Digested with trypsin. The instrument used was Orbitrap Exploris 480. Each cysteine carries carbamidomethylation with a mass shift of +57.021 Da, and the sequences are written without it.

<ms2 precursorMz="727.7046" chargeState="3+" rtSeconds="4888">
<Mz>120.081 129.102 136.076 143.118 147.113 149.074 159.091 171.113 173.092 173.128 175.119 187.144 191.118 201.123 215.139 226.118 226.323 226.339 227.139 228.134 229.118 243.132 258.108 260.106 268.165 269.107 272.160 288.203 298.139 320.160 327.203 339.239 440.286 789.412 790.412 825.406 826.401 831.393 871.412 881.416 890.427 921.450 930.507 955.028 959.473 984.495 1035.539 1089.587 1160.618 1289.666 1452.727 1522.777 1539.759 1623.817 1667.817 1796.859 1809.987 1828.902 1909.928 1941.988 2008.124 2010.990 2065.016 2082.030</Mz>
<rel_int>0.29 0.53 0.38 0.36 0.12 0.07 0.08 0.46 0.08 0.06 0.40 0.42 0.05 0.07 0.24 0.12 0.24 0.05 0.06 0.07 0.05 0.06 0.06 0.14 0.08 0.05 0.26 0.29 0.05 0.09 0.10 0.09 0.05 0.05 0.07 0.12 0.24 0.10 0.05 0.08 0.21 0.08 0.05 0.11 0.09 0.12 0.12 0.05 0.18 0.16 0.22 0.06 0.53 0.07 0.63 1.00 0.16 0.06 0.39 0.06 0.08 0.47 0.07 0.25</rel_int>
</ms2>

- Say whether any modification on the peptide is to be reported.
  No, none to report.

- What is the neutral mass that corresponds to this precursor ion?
  Applying (m/z − 1.00728) × 3 yields 2180.092 Da.

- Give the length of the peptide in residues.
  Number of residues: 19.

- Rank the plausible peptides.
    VATLEQSYEALCELAATRR	very high, 99%

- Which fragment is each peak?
  1796.859,y15
1667.817,y14
1539.759,y13
2010.990,y17
171.113,b2
187.144,int(TL-CO)
175.119,y1
1909.928,y16
136.076,imm Y
143.118,a2
272.160,b3
2082.030,y18
215.139,int(TL)
1452.727,y12
890.427,y15-NH3^2
1160.618,y10
1289.666,y11
825.406,y14-H2O^2
959.473,y8-NH3
173.092,int(AT)
2065.016,y18-NH3
243.132,int(LE)
258.108,int(EQ)
1089.587,y9